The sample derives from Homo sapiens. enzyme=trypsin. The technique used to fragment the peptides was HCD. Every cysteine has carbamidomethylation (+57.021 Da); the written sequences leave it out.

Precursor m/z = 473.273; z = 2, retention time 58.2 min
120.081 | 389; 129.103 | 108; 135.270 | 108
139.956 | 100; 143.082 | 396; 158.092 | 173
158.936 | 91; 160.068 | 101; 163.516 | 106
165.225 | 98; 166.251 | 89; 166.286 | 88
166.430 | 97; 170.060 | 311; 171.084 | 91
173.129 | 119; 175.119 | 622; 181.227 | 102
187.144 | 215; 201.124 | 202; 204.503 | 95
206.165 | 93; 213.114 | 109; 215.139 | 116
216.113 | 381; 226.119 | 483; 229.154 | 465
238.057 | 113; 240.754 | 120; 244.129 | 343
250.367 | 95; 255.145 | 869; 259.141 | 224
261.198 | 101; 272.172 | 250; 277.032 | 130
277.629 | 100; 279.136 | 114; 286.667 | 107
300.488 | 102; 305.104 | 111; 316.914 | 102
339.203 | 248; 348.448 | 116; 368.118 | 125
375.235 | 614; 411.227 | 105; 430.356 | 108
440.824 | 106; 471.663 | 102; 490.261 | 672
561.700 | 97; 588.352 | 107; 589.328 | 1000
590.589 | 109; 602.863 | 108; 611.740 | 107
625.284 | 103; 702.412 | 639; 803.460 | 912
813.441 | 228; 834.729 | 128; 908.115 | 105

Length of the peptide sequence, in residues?
8 residues in total.

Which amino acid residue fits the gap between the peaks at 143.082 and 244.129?
With a residue mass of 101.048, threonine (T) matches the gap of 101.047.

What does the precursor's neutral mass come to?
A neutral mass of 944.531 Da follows from (m/z − 1.00728) × 2.

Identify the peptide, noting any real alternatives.
(carb)-VTLVDVTR
ID confidence: 0.99

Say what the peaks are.
143.08 is b1 | 158.09 is y1-NH3 | 173.13 is internal VT-CO | 175.12 is y1 | 187.14 is internal TL-CO | 201.12 is internal VT | 215.14 is internal TL | 226.12 is b2-H2O | 244.13 is b2 | 259.14 is y2-NH3 | 339.20 is b3-H2O | 375.24 is y3 | 490.26 is y4 | 589.33 is y5 | 702.41 is y6 | 803.46 is y7

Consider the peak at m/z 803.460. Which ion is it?
The signal at m/z 803.460 is annotated y7: the last 7 residues (TLVDVTR), charge 1+.

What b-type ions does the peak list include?
b1 and b2.

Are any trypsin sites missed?
No missed cleavages.